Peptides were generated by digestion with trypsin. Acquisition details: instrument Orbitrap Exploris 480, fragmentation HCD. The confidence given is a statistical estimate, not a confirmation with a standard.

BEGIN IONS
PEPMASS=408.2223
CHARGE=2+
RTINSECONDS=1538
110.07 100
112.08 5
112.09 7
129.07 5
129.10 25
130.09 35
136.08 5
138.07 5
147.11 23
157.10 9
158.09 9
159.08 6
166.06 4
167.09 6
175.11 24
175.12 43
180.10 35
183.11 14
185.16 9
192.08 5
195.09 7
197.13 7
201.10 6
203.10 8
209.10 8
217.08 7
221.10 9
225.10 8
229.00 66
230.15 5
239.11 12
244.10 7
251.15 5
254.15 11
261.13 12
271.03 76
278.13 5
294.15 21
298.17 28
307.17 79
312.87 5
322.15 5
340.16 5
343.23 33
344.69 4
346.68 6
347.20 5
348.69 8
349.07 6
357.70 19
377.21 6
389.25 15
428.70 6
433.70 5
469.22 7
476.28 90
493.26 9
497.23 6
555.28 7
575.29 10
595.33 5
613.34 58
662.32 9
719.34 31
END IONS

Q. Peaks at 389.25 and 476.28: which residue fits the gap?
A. With a residue mass of 87.03, serine (S) matches the gap of 87.03.

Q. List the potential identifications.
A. TTHSTIR
Probability: 98%

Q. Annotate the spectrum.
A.
ion	m/z
y1	175.12
y3	389.25
y4	476.28
y5	613.34
y5++	307.17
y6++	357.70
b2	203.10
b3	340.16
y1-NH3	158.09
y5-H2O	595.33
y5-H2O++	298.17
y6-H2O++	348.69
b3-H2O	322.15
a2	175.11
internal TH-H2O	221.10
internal HS	225.10
internal TH	239.11
Imm-H	110.07
Imm-R-NH3	112.09

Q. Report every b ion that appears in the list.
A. b2 and b3.